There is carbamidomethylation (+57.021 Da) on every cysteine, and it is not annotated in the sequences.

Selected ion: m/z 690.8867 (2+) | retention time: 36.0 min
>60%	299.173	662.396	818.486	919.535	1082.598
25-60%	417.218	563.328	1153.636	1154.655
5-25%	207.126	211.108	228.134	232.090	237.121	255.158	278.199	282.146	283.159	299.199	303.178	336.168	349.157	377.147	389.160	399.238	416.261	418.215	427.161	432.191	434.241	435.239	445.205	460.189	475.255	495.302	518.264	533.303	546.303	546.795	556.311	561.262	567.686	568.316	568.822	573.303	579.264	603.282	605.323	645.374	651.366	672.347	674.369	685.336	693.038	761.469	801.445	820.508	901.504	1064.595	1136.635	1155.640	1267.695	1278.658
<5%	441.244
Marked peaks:
| m/z | ion |
|---|---|
| 303.178 | y2 |
| 416.261 | y3 |
| 563.328 | y4 |
| 662.396 | y5 |
| 761.469 | y6 |
| 818.486 | y7 |
| 919.535 | y8 |
| 1082.598 | y9 |
| 1153.636 | y10 |
| 228.134 | b2 |
| 299.173 | b3 |
| 399.238 | y3-NH3 |
| 546.303 | y4-NH3 |
| 645.374 | y5-NH3 |
| 1064.595 | y9-H2O |
| 568.316 | y10-H2O^2+ |
| 211.108 | b2-NH3 |
| 282.146 | b3-NH3 |
| 445.205 | b4-NH3 |
| 603.282 | b6-NH3 |
| 568.822 | y10-H2O^2+ isotope |
Leading candidate: LNAYTGVVFLQR [very high]
Modifications: none
Formula: C64H101N17O17
Theoretical neutral mass: 1379.7561 Da
Mass error: +2.0 ppm
Explained intensity: 63%
Measured neutral mass: 1379.759 Da

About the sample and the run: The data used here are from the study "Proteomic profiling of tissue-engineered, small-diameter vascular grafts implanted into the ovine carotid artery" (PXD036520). Sample species: Ovis aries. Peptides were generated by digestion with trypsin. Source instrument: timsTOF Pro.